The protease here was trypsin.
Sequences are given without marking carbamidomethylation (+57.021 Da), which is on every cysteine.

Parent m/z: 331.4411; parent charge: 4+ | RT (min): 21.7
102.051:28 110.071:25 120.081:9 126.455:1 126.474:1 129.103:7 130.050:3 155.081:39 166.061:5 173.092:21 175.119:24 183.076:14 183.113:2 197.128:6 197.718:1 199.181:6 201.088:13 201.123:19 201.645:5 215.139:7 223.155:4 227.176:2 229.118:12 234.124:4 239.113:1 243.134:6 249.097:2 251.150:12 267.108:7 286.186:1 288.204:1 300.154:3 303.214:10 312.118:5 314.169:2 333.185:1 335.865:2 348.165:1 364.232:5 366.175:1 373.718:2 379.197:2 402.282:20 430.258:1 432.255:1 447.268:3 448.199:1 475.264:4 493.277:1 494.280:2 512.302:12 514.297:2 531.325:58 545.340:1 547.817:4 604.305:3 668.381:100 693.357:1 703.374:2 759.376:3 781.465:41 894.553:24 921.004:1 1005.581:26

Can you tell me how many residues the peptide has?
Number of residues: 11.

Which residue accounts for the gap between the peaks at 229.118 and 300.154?
The distance between the peaks is 71.036, which fits the residue mass of alanine (A), 71.037.

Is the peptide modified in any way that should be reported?
The answer is no.

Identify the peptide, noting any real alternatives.
VEAELLHEVKR
Estimated confidence: 99%
Close rivals: none

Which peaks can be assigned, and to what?
175.119 y1+; 303.214 y2+; 402.282 y3+; 201.645 y3++; 531.325 y4+; 668.381 y5+; 781.465 y6+; 894.553 y7+; 512.302 y8++; 547.817 y9++; 229.118 b2+; 300.154 b3+; 286.186 y2-NH3+; 514.297 y4-NH3+; 1005.581 y8-H2O+; 201.123 a2+; 173.092 int(EA-CO); 183.076 int(EA-H2O); 199.181 int(LL-CO); 201.088 int(EA); 215.139 int(EL-CO); 223.155 int(LH-CO); 227.176 int(LL); 239.113 int(HE-CO); 243.134 int(EL); 249.097 int(HE-H2O); 251.150 int(LH); 267.108 int(HE); 314.169 int(AEL); 348.165 int(HEV-H2O); 364.232 int(LLH); 366.175 int(HEV); 493.277 int(ELLH); 110.071 H immonium

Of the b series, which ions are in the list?
b2 and b3.

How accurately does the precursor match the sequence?
From the calculated m/z, 331.4411, an error of -0.1 ppm follows.

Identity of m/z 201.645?
The ion observed at m/z 201.645 is y3++. It represents the last 3 residues (VKR), charge 2+.